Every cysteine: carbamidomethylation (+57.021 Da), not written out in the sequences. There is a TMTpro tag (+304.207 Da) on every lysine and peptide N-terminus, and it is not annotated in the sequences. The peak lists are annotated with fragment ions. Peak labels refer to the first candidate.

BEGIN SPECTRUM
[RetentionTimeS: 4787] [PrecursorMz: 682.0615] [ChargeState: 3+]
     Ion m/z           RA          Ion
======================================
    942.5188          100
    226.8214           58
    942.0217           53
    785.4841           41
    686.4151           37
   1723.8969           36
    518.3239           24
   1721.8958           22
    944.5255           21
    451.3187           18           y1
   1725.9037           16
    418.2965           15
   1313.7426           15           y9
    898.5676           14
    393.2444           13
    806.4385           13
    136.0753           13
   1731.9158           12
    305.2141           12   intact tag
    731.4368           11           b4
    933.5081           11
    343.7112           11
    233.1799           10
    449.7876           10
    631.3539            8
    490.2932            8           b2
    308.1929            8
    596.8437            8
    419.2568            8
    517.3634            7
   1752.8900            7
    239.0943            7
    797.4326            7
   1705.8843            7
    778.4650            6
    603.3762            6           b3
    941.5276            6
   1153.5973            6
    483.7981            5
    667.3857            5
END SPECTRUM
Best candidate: ANLQPVLITGMEK with a sodium ion in place of a proton (+21.982 Da); the site is not settled
Confidence: outside chance

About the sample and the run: For digestion, trypsin was used. Which instrument? Orbitrap Fusion Lumos.